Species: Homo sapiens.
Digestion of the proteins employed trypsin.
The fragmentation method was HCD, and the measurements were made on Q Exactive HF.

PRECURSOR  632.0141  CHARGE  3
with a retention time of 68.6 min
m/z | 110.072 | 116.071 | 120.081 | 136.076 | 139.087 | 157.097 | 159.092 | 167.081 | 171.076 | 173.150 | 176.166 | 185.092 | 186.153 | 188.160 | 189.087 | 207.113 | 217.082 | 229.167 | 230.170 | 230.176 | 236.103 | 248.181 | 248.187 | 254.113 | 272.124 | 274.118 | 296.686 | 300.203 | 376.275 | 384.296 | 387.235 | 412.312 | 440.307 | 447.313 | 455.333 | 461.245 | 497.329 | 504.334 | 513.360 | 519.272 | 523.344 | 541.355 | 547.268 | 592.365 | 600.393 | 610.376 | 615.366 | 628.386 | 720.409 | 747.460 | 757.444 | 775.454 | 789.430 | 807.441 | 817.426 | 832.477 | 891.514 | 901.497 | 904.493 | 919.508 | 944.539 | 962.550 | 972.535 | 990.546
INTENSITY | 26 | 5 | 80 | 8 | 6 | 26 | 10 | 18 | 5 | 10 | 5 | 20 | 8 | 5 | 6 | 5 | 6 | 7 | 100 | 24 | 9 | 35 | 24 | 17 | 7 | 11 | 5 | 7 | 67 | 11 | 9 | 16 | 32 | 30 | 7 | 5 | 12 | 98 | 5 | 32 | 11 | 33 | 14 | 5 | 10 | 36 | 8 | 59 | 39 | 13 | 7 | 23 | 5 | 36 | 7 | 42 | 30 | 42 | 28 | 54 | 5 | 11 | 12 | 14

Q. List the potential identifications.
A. [TMT6plex]-PLTSFGSAPSSEGAK[TMT6plex] [99%]

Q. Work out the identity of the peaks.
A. 376.28 (y1+), 447.31 (y2+), 504.33 (y3+), 720.41 (y5+), 807.44 (y6+), 904.49 (y7+), 440.31 (b2+), 541.36 (b3+), 628.39 (b4+), 775.45 (b5+), 832.48 (b6+), 919.51 (b7+), 990.55 (b8+), 615.37 (y4-H2O+), 789.43 (y6-H2O+), 523.34 (b3-H2O+), 610.38 (b4-H2O+), 757.44 (b5-H2O+), 901.50 (b7-H2O+), 972.54 (b8-H2O+), 412.31 (a2+), 513.36 (a3+), 600.39 (a4+), 747.46 (a5+), 891.51 (a7+), 962.55 (a8+), 157.10 (internal PS-CO), 167.08 (internal PS-H2O), 171.08 (internal TS-H2O), 185.09 (internal PS), 189.09 (internal TS), 217.08 (internal SE), 254.11 (internal PSS-H2O), 272.12 (internal PSS), 120.08 (Imm-F), 230.17 (whole tag)

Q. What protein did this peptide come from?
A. Protein PRRC2C (PRRC2C, Q9Y520), residues 2026 to 2040.

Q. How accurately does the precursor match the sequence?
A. m/z calculated: 632.0156. Resulting error: -2.4 ppm.